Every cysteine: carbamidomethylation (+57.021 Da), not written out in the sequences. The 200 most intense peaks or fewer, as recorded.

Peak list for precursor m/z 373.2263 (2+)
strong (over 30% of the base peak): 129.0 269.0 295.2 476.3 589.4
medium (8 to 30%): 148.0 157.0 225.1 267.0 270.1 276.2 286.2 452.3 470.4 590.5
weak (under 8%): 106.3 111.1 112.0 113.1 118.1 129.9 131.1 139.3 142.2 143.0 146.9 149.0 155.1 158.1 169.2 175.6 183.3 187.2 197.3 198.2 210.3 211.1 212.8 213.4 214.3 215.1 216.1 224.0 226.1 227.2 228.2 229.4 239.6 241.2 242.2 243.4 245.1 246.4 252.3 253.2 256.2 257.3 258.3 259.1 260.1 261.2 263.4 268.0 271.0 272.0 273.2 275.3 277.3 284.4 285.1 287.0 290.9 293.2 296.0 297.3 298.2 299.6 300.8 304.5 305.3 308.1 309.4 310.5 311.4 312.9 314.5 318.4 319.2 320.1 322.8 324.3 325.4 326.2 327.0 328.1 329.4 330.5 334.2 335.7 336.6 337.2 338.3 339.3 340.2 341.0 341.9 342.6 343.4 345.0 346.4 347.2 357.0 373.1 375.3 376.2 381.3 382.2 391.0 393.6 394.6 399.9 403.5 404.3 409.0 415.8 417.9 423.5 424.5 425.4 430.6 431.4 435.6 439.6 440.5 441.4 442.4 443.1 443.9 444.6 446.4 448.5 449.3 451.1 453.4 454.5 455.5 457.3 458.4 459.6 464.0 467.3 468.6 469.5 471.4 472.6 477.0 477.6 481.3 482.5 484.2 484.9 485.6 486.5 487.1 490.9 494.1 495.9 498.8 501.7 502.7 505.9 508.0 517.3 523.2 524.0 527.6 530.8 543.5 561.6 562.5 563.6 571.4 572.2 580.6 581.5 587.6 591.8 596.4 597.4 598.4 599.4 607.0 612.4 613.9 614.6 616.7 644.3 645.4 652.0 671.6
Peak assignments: 148.0 y1+ +E, 276.2 y2+ +K, 375.3 y3+ +V, 476.3 y4+ +T, 589.4 y5+ +I, 295.2 y5++, 157.0 b2+ +GV, 470.4 b5+ +ITV, 598.4 b6+ +K, 571.4 y5-H2O+, 286.2 y5-H2O++, 452.3 b5-H2O+, 129.0 a2+, 442.4 a5+, 376.2 y3+ isotope, 453.4 b5-H2O+ isotope, 471.4 b5+ isotope, 572.2 y5-H2O+ isotope, 590.5 y5+ isotope, 599.4 b6+ isotope
Sequence: GVITVKE, firm, 99%
Calculated monoisotopic mass: 744.4382 Da; Precursor error: -0.1 ppm; Bond coverage: 5 of 6; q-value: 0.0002; Organism: Schizosaccharomyces pombe; Order taken from the database: G1-V2

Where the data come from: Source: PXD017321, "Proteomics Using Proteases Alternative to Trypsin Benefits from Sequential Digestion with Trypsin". The analysed material came from Schizosaccharomyces pombe OY26. These are CID spectra acquired on LTQ Orbitrap Elite. Fragments were measured at unit resolution, so match them within 0.5 m/z.